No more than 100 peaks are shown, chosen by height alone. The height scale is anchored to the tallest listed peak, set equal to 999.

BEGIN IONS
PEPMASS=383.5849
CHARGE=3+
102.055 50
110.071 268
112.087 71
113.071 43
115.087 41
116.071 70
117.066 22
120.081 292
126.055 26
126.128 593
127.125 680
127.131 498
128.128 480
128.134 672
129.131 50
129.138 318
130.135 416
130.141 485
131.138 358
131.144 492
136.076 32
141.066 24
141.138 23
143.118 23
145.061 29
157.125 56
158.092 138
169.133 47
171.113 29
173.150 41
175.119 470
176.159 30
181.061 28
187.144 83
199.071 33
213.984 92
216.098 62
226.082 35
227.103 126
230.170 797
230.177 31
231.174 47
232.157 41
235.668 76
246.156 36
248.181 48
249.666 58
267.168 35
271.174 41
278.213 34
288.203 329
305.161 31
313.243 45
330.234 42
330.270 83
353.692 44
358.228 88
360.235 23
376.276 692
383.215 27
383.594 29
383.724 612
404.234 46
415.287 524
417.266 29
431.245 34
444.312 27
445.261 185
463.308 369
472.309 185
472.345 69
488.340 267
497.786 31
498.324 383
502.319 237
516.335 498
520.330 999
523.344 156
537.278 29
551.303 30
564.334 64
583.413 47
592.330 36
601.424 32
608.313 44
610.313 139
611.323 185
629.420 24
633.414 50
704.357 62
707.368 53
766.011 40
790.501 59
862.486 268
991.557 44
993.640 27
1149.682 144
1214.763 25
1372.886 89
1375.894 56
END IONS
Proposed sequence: K[+229.1629]GTLGSK[+229.1629]
Match confidence: 0.70
Lower-ranked matches: nothing close
Peak assignments:
y1: 376.276
y2: 463.308
y2^2: 232.157
y3: 520.330
y4: 633.414
b2: 415.287
b3: 516.335
b4: 629.420
y3-18: 502.319
b3-18: 498.324
b3-18^2: 249.666
a1: 330.270
a3: 488.340
a4: 601.424
whole tag: 230.170
reporter ion: 126.128
reporter ion: 127.125
reporter ion: 127.131
reporter ion: 128.128
reporter ion: 128.134
reporter ion: 129.131
reporter ion: 129.138
reporter ion: 130.135
reporter ion: 130.141
reporter ion: 131.138
reporter ion: 131.144
whole tag iso1: 231.174

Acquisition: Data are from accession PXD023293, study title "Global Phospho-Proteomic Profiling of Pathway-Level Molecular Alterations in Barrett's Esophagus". In terms of species, the sample is from Homo sapiens. Experimental condition: material: esophageal biopsy; multiplexed: Barrett's esophagus, paired adjacent normal and non-Barrett's control biopsies. The protease here was trypsin. The measurements were made on Q Exactive HF-X. Fragment peaks have been charge-reduced to 1+ wherever their charge could be determined.